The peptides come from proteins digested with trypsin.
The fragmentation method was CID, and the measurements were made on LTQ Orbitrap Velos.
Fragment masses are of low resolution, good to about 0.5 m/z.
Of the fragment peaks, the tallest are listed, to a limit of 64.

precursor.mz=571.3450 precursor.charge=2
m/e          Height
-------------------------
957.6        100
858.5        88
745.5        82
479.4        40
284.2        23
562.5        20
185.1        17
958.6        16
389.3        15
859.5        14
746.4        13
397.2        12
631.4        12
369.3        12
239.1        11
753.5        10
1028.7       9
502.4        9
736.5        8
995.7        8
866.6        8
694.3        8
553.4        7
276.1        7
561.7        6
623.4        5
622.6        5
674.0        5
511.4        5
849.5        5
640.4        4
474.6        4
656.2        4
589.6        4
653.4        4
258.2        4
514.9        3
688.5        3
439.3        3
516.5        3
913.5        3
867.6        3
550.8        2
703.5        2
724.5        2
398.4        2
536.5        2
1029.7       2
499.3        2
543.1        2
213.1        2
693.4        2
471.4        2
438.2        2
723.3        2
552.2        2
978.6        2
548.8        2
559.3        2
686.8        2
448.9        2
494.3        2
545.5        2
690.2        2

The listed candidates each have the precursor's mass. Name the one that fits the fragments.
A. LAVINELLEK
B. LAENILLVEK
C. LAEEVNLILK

Select A (LAVINELLEK).

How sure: 99%
Annotation:
| m/z | ion |
|---|---|
| 276.1 | y2+ |
| 389.3 | y3+ |
| 502.4 | y4+ |
| 631.4 | y5+ |
| 745.5 | y6+ |
| 858.5 | y7+ |
| 957.6 | y8+ |
| 479.4 | y8++ |
| 1028.7 | y9+ |
| 514.9 | y9++ |
| 185.1 | b2+ |
| 284.2 | b3+ |
| 397.2 | b4+ |
| 511.4 | b5+ |
| 640.4 | b6+ |
| 753.5 | b7+ |
| 866.6 | b8+ |
| 995.7 | b9+ |
| 258.2 | y2-H2O+ |
| 494.3 | b5-NH3+ |
| 623.4 | b6-NH3+ |
| 736.5 | b7-NH3+ |
| 849.5 | b8-NH3+ |
| 978.6 | b9-NH3+ |
| 369.3 | a4+ |
| 562.5 | prec-H2O++ |
| 398.4 | b4+ isotope |
| 746.4 | y6+ isotope |
| 859.5 | y7+ isotope |
| 867.6 | b8+ isotope |
| 958.6 | y8+ isotope |
| 1029.7 | y9+ isotope |